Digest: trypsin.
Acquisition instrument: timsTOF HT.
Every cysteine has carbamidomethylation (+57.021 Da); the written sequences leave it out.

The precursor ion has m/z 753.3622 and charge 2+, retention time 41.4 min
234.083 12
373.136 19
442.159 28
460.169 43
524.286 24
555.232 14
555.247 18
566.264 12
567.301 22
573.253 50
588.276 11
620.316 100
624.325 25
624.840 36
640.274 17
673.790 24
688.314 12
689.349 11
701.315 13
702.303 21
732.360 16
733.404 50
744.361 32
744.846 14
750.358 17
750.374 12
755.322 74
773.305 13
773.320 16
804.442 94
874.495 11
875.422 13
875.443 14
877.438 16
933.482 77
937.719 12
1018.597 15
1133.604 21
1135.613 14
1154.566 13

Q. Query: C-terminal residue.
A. That is lysine (K).

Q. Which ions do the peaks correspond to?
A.
y5 620.316
y7 804.442
y8 933.482
b7-H2O 755.322
b5 573.253
y6 733.404
b4 460.169
p-H2O²⁺ 744.361
b4-H2O 442.159
y11²⁺ 624.325
y10²⁺ 567.301
b6 702.303
y10 1133.604
b3 373.136
b5-H2O 555.247
p-NH3²⁺ 744.846

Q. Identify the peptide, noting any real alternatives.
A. (ac)-SENSLEALGEMRK (prob. 0.99)

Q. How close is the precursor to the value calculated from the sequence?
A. Since the calculated m/z is 753.3669, the error works out to -6.2 ppm.

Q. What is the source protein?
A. Aspartate--tRNA(Asp/Asn) ligase (aspS, A0ABY6HXL3), residues 2 to 14.

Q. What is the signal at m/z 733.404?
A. mz=733.404; ion=y6; description=the last 6 residues (LGEMRK), charge 1+

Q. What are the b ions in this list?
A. b3, b4, b5 and b6.